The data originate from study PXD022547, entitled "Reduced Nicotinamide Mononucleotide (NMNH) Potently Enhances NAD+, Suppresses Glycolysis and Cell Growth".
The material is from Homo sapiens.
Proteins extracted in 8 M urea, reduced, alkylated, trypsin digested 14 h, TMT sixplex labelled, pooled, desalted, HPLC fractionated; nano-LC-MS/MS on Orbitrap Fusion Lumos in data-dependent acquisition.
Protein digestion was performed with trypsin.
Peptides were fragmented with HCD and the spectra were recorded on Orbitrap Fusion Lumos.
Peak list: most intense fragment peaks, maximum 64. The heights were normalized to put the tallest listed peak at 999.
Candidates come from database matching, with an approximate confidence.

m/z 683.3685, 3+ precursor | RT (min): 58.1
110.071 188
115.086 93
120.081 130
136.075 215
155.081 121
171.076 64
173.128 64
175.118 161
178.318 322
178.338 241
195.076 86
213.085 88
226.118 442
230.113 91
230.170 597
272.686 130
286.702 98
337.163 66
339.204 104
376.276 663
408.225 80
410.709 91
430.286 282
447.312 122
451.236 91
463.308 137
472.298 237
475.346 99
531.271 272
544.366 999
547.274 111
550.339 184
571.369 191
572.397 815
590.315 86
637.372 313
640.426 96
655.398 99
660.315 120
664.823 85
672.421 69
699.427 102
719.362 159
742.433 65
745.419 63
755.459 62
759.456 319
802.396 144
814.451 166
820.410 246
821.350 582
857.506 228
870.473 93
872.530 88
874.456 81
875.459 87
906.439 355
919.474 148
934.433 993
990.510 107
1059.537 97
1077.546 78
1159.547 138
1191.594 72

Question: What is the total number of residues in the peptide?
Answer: Its length is 15 residues.

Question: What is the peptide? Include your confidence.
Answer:
#1 (tmt)-SC(cam)LETVASNPGMPVK(tmt), confident, 98%

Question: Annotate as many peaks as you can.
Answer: cleaved tag 230.170 | y3^2 286.702 | y1 376.276 | y2 475.346 | y3 572.397 | b3 590.315 | b4 719.362 | b5-H2O 802.396 | b5 820.410 | y6 857.506 | b6 919.474 | b7 990.510 | b8-H2O 1059.537 | b8 1077.546 | b9 1191.594

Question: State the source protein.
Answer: Serine/threonine-protein kinase greatwall (MASTL, Q96GX5), residues 270 to 284.